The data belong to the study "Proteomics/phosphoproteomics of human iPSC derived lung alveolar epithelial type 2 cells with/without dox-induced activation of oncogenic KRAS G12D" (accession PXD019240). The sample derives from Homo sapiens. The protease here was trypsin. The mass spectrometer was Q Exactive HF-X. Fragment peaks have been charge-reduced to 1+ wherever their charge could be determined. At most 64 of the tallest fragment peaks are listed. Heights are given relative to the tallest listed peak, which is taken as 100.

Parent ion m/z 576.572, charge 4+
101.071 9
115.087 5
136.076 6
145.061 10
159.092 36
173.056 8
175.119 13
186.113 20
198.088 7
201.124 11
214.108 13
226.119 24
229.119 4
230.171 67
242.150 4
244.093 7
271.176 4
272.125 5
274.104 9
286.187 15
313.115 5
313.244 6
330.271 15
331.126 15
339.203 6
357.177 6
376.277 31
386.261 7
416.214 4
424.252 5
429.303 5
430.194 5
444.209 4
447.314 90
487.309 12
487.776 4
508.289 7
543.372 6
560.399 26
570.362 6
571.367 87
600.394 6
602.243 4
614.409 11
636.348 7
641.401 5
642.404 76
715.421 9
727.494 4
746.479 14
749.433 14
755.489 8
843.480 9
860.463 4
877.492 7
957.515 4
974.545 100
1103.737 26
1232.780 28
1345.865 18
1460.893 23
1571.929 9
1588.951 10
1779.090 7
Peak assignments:
376.277	y1
447.314	y2
560.399	y3
746.479	y4
1103.737	y5
1232.780	y6
1345.865	y7
1460.893	y8
1588.951	y9
173.056	b2
272.125	b3
602.243	b7
429.303	y2-H2O
543.372	y3-NH3
1571.929	y9-NH3
145.061	a2
274.104	internal SAD
331.126	internal GSAD
357.177	internal DIQ
600.394	internal LEK[TMT6plex]
715.421	internal DLEK[TMT6plex]
101.071	immonium Q
159.092	immonium W
230.171	cleaved tag
Putative peptide: GDVGSADIQDLEK[TMT6plex]WLAK[TMT6plex]
Match probability: 99%
Modifications: a TMT 6/10/11-plex tag on K13 and a TMT 6/10/11-plex tag on K17
Elemental formula: C97[13C]8H169N23[15N]2O32
Theoretical neutral mass: 2302.2575 Da
Intensity explained: 45%
Backbone bonds with an ion: 12 of 16
From protein: Signal recognition particle receptor subunit beta (SRPRB, Q9Y5M8)
Residues: 253-269
Precursor neutral mass: 2302.259 Da
Order not shown by the fragments: G1-D2, G4-D7